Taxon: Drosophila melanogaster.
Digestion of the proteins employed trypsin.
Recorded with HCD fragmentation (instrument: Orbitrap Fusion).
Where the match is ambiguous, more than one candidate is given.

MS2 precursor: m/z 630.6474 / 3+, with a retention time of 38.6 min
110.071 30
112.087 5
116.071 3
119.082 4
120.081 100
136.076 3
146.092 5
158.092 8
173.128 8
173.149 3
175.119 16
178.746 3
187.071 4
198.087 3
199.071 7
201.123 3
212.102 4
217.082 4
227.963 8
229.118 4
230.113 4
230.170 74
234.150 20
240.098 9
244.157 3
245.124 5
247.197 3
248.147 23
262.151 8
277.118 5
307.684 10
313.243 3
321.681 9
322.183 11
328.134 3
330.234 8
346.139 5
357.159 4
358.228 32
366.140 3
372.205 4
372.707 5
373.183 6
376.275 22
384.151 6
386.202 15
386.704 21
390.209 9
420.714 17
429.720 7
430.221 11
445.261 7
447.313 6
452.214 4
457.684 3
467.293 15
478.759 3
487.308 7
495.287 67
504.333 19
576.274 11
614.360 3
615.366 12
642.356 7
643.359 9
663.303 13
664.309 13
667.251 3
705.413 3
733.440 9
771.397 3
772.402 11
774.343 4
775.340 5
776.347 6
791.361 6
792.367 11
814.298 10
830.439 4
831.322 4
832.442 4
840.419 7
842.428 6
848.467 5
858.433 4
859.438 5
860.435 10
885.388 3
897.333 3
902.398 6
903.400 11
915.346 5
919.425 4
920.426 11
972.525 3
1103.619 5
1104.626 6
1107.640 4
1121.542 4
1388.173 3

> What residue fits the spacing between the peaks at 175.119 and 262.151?
The gap is 87.032, which matches serine (S), residue mass 87.032.

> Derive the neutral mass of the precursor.
1888.920 Da, found by subtracting 1.00728 from the m/z and multiplying the difference by 3.

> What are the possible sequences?
(tmt)-QHFESIQQSGEQSR
Confidence: 0.99

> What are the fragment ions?
110.071 is Imm-H; 112.087 is Imm-R-NH3; 120.081 is Imm-F; 158.092 is y(1)-NH3; 173.128 is internal SI-CO; 175.119 is y(1); 187.071 is internal GE; 199.071 is internal ES-H2O; 201.123 is internal SI; 217.082 is internal ES; 230.170 is tag ion; 245.124 is y(2)-NH3; 248.147 is b(2)^2; 262.151 is y(2); 277.118 is internal FE; 321.681 is b(3)^2; 330.234 is a(1); 358.228 is b(1); 373.183 is y(3)-NH3; 386.202 is b(4)^2; 390.209 is y(3); 420.714 is b(5)-H2O^2; 429.720 is b(5)^2; 467.293 is a(2); 495.287 is b(2); 576.274 is y(5); 614.360 is a(3); 642.356 is b(3); 663.303 is y(6); 771.397 is b(4); 774.343 is y(7)-NH3; 791.361 is y(7); 830.439 is a(5); 840.419 is b(5)-H2O; 858.433 is b(5); 902.398 is y(8)-NH3; 919.425 is y(8)

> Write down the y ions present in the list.
y1, y2, y3, y5, y6, y7 and y8.